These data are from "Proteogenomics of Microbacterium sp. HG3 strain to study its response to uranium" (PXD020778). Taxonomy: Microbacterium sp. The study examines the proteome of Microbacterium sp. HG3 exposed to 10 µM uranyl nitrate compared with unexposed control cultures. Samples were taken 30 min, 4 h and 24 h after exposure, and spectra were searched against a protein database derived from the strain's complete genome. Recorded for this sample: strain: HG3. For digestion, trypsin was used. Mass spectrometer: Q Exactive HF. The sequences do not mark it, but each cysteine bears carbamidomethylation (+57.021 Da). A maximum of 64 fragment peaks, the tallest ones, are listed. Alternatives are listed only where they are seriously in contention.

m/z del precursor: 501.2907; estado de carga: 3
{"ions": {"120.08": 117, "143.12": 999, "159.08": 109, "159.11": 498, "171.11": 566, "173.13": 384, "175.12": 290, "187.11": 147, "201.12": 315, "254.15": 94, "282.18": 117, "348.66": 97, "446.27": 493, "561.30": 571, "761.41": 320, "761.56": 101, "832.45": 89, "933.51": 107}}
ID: AVVSLVTASLDSLAR
ID confidence: near certain
Could also be: none
Modified residues: none; Elemental formula: C65H116N18O22; Theoretical neutral mass: 1500.8512 Da; Precursor error: -0.6 ppm; Explained intensity: 90%; Cleavages seen: 7 of 14; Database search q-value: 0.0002; Residues whose order the peaks leave open: A1-V2, V3-V6, S9-L10, S12-A14
What each peak is: 143.12 is a2, 159.08 is internal-AS, 159.11 is internal-VS-CO, 171.11 is b2, 173.13 is internal-SL-CO, 175.12 is y1, 187.11 is internal-VS, 201.12 is internal-SL, 446.27 is y4, 561.30 is y5, 761.41 is y7, 832.45 is y8, 933.51 is y9